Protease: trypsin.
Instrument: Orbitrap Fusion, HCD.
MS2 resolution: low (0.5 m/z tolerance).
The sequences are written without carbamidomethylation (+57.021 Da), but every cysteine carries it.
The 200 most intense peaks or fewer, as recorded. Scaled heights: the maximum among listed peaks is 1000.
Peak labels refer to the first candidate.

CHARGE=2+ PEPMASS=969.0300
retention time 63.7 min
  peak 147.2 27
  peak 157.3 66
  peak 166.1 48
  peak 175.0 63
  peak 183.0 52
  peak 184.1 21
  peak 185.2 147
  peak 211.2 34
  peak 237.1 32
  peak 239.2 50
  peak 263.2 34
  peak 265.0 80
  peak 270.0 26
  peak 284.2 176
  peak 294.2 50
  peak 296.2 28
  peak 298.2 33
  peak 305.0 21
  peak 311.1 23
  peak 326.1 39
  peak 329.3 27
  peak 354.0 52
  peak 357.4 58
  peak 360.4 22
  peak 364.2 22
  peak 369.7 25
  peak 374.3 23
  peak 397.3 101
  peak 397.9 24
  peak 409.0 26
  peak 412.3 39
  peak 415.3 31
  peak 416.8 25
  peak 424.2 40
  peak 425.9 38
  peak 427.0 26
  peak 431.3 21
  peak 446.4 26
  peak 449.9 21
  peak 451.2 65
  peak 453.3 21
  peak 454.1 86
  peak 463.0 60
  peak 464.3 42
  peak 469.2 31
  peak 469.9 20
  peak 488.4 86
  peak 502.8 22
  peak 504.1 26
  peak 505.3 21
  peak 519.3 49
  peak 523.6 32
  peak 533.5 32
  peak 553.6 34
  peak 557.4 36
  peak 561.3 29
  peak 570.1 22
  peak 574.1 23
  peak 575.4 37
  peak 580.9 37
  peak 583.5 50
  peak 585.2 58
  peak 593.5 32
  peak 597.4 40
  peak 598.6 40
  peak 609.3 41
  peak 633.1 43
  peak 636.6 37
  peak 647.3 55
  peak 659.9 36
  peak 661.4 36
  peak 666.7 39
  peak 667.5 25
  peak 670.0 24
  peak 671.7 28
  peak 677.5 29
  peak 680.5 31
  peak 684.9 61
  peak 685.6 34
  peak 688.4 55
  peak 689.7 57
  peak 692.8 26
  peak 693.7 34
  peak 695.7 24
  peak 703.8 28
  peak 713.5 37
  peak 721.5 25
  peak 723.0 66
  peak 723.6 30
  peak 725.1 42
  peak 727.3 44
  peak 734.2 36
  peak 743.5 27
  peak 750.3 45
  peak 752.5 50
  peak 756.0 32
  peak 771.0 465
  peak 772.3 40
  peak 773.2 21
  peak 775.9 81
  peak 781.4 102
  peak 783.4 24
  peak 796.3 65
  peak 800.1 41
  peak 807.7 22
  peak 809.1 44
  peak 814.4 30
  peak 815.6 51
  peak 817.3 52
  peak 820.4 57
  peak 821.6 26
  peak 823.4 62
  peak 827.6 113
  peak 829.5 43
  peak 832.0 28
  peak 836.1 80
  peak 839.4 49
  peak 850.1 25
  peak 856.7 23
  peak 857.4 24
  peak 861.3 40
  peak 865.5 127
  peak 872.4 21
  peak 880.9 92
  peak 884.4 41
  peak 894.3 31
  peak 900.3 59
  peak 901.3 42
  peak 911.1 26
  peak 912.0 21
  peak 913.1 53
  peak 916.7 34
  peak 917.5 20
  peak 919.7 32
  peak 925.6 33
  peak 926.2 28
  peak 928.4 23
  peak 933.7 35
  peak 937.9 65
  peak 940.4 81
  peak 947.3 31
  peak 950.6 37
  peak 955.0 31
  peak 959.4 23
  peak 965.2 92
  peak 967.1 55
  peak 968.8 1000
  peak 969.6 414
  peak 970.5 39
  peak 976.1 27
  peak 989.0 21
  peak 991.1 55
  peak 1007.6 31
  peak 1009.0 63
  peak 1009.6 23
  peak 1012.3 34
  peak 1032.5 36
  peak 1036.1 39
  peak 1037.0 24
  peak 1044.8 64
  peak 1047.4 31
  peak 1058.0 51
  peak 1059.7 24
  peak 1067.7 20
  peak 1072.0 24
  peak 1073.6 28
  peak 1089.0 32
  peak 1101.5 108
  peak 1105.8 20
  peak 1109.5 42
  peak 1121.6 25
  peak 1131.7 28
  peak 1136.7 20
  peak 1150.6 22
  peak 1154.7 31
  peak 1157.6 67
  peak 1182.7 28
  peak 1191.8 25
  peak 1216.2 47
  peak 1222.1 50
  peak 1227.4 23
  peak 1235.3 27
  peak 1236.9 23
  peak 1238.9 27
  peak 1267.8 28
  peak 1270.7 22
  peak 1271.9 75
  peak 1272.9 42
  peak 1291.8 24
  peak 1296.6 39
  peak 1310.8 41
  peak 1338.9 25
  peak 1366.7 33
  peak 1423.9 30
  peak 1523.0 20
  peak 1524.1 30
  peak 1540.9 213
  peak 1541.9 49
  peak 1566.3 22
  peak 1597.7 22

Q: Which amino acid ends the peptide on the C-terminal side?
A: Arginine, symbol R.

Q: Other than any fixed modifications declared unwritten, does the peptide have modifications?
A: None.

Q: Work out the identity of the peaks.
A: 175.0 = y1 | 557.4 = y5 | 688.4 = y6 | 1101.5 = y10 | 636.6 = y12^2 | 1540.9 = y15 | 771.0 = y15^2 | 827.6 = y16^2 | 185.2 = b2 | 284.2 = b3 | 397.3 = b4 | 1150.6 = b12 | 1541.9 = y15+i

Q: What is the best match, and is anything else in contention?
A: IAVIPGDGIGKEVMPEGVR, 0.99

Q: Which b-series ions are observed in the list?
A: b2, b3, b4 and b12.

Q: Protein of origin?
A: D-malate dehydrogenase [decarboxylating] (KEC54_26805, A0AAX3WIT8), residues 10 to 28 (other genes whose proteins hold it: 2).

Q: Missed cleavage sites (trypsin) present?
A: Missed sites: 1, after K11.